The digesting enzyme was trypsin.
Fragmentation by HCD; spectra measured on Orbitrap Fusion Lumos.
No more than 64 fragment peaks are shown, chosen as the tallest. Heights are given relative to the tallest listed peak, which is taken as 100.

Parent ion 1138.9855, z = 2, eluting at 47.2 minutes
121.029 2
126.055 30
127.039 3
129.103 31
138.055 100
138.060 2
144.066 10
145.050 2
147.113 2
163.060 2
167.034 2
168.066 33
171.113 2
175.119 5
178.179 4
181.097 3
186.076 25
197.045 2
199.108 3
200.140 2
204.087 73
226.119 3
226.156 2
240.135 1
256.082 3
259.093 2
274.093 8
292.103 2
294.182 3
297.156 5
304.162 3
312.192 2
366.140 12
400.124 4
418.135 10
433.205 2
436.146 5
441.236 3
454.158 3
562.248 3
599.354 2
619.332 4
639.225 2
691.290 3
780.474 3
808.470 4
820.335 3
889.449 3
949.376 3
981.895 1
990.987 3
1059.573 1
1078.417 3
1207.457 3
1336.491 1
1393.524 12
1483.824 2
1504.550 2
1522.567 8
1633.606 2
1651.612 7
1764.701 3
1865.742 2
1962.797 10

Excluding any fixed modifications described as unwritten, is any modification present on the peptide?
No, there is none to report.

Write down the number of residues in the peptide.
The peptide is 19 residues long.

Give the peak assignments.
y_1 = 175.119; y_2 = 304.162; y_3 = 433.205; y_4 = 562.248; y_5 = 691.290; y_6 = 820.335; y_7 = 949.376; y_8 = 1078.417; y_9 = 1207.457; y_11 = 1393.524; y_12 = 1522.567; y_13 = 1651.612; y_14 = 1764.701; y_15 = 1865.742; y_16 = 1962.797; y_16^2+ = 981.895; y_12-18 = 1504.550; y_13-18 = 1633.606; b_3-18 = 297.156

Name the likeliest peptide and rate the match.
1. DAKPTLEEGEEEEEEEEER	very high, 99%

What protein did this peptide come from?
Ankyrin repeat domain-containing protein SOWAHC (Sowahc, Q8C0J6, Mus musculus), residues 475 to 493.

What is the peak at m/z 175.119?
The annotation at m/z 175.119 is y_1, which stands for the last residue (R), charge 1+.